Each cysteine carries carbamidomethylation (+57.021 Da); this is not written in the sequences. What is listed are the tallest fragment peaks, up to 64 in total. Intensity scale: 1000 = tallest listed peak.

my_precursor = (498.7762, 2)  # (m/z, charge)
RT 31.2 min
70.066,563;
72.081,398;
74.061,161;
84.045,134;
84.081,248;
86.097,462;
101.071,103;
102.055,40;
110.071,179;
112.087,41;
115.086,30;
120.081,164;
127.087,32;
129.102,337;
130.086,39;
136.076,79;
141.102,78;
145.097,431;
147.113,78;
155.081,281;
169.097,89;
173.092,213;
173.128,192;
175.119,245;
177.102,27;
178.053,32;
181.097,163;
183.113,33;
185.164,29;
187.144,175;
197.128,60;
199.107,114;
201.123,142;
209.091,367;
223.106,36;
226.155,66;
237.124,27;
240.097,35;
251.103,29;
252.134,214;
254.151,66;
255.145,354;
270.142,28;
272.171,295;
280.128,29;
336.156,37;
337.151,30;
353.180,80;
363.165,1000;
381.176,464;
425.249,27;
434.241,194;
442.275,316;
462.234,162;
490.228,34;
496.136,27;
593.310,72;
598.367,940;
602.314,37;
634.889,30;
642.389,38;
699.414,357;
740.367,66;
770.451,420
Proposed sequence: EPATVGGLPR 99%
Error: -2.2 ppm
Intensity explained: 64%
Source protein: histidine kinase (RAM_26850, A0A9R0P062)
Residues: 325-334
Neutral mass: 995.538 Da
Stretches of unproven order: E1-P2, V5-G6, G7-L8
Assigned peaks:
70.066,563 imm P;
72.081,398 imm V;
74.061,161 imm T;
84.045,134 imm E-H2O;
84.081,248 unassigned;
86.097,462 imm L/I;
101.071,103 unassigned;
102.055,40 a1+;
110.071,179 unassigned;
112.087,41 imm R-NH3;
115.086,30 unassigned;
120.081,164 unassigned;
127.087,32 unassigned;
129.102,337 unassigned;
130.086,39 unassigned;
136.076,79 unassigned;
141.102,78 int. PA-CO;
145.097,431 int. AT-CO;
147.113,78 unassigned;
155.081,281 int. AT-H2O;
169.097,89 int. PA;
173.092,213 int. AT;
173.128,192 int. TV-CO;
175.119,245 y1+;
177.102,27 unassigned;
178.053,32 unassigned;
181.097,163 unassigned;
183.113,33 int. TV-H2O;
185.164,29 unassigned;
187.144,175 unassigned;
197.128,60 unassigned;
199.107,114 a2+;
201.123,142 int. TV;
209.091,367 b2-H2O+;
223.106,36 unassigned;
226.155,66 unassigned;
237.124,27 unassigned;
240.097,35 unassigned;
251.103,29 unassigned;
252.134,214 unassigned;
254.151,66 unassigned;
255.145,354 y2-NH3+;
270.142,28 a3+;
272.171,295 y2+;
280.128,29 b3-H2O+;
336.156,37 unassigned;
337.151,30 unassigned;
353.180,80 unassigned;
363.165,1000 unassigned;
381.176,464 b4-H2O+;
425.249,27 y4-NH3+;
434.241,194 unassigned;
442.275,316 y4+;
462.234,162 unassigned;
490.228,34 unassigned;
496.136,27 unassigned;
593.310,72 unassigned;
598.367,940 y6+;
602.314,37 unassigned;
634.889,30 unassigned;
642.389,38 unassigned;
699.414,357 y7+;
740.367,66 unassigned;
770.451,420 y8+

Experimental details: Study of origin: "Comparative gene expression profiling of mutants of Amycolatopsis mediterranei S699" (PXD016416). The sample originates from Amycolatopsis mediterranei S699. Sample details: material: cells. Digestion was done with trypsin. The data come from Q Exactive.